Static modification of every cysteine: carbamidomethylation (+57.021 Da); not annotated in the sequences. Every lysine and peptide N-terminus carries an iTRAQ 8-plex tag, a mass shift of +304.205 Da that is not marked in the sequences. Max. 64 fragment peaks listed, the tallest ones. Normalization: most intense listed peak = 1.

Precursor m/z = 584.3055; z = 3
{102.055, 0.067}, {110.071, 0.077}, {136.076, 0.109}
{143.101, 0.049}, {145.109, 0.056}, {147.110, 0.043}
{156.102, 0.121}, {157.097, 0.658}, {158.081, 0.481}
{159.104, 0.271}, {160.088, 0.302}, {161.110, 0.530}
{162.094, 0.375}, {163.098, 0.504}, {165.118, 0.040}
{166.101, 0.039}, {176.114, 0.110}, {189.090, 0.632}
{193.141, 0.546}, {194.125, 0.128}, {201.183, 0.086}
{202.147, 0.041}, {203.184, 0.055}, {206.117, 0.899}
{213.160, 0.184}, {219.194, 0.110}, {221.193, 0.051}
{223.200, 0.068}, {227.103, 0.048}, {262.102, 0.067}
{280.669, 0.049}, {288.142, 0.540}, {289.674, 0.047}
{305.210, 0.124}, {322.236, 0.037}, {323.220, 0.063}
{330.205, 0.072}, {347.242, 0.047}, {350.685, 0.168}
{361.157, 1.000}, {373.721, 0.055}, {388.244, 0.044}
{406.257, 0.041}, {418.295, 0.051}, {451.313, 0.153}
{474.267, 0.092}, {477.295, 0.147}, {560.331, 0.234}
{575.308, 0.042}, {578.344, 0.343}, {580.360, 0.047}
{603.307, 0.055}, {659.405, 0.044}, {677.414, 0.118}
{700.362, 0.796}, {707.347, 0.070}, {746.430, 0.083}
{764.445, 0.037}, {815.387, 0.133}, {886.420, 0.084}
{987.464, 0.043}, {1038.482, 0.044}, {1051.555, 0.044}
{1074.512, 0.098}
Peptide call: TATVSTADPELGER
Posterior probability: 99%
Molecular formula: C66[13C]7H123N20[15N]O28; Intensity explained: 23%; Cleavages seen: 10 of 13; Protein match: Uncharacterized protein (PTTT1_LOCUS42144, A0A8J9X6W2); Residues: 2-15; Protein's organism: Phaeodactylum tricornutum; Measured neutral mass: 1749.895 Da
Peak annotations:
y4+: 474.267
y5+: 603.307
y6+: 700.362
y6++: 350.685
y7+: 815.387
y8+: 886.420
y9+: 987.464
y10+: 1074.512
b1+: 406.257
b2+: 477.295
b3+: 578.344
b4+: 677.414
b5+: 764.445
b8+: 1051.555
b3-H2O+: 560.331
b4-H2O+: 659.405
b5-H2O+: 746.430
immonium E: 102.055
cleaved tag: 305.210

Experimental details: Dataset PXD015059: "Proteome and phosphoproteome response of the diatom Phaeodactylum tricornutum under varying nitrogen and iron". Sampled organism(s): Phaeodactylum tricornutum. Experimental condition: material: cells. The proteins had been digested by trypsin. The data come from LTQ Orbitrap Velos.